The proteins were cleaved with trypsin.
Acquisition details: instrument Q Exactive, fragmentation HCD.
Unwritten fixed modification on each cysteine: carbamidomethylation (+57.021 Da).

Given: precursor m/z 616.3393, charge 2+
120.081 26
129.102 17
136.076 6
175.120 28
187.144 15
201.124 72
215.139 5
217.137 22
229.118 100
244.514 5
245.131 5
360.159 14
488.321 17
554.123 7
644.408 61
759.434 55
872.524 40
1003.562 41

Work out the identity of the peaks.
175.12 = y1; 488.32 = y4; 644.41 = y6; 759.43 = y7; 872.52 = y8; 1003.56 = y9; 229.12 = b2; 360.16 = b3; 201.12 = a2; 187.14 = internal-TI-CO; 215.14 = internal-TI; 217.14 = internal-ML-CO; 245.13 = internal-ML

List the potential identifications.
  VEMLDGVTIVR 99%

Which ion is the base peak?
The ion observed at m/z 229.118 is b2. It represents the first 2 residues (VE), charge 1+.

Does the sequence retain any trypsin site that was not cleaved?
Missed cleavages: none.

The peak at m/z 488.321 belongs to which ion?
The peak at m/z 488.321 comes from y4, that is, the last 4 residues (TIVR), charge 1+.

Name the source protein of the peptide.
Large ribosomal subunit protein uL6z/uL6y (RPL9B, P49209), residues 129 to 139 (not unique: other genes encoding it, 5).